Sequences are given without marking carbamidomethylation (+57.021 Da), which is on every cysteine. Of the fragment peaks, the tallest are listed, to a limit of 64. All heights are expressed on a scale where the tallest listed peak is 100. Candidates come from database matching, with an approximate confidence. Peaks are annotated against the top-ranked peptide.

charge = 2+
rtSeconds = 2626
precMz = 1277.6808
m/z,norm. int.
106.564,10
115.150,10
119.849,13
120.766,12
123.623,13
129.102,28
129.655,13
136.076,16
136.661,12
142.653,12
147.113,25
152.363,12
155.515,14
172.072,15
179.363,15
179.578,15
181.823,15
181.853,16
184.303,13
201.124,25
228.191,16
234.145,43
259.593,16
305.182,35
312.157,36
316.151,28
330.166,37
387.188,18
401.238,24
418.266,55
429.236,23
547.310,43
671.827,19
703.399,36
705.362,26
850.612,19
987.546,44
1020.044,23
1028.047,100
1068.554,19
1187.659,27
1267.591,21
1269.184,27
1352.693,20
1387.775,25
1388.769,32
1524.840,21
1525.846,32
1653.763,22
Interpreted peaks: 147.113 = y1, 234.145 = y2, 305.182 = y3, 418.266 = y4, 547.310 = y5, 703.399 = y7, 987.546 = y10, 1187.659 = y12, 1387.775 = y14, 1524.840 = y15, 1028.047 = y20²⁺, 201.124 = b2, 330.166 = b3, 429.236 = b4, 129.102 = y1-H2O, 401.238 = y4-NH3, 312.157 = b3-H2O, 172.072 = int. GN, 316.151 = int. SEV, 387.188 = int. SEVA, 1388.769 = y14 isotope, 1525.846 = y15 isotope
Matches: {"LSEVAPGTFQHSITVGNLGVEIASK": "confident, 99%"}
Mods: none
Formula: C113H184N30O37
Calculated monoisotopic mass: 2553.3439 Da
Precursor mass error: +1.2 ppm
Matched intensity: 63%

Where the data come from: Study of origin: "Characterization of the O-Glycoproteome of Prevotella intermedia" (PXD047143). Source species: Prevotella intermedia ATCC 25611 = DSM 20706. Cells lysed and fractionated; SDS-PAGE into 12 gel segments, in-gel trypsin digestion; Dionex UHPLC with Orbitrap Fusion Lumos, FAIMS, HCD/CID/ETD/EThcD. Experimental condition: strain: ATCC 25611. The peptides result from digestion with trypsin. Note that the instrument was Orbitrap Fusion Lumos.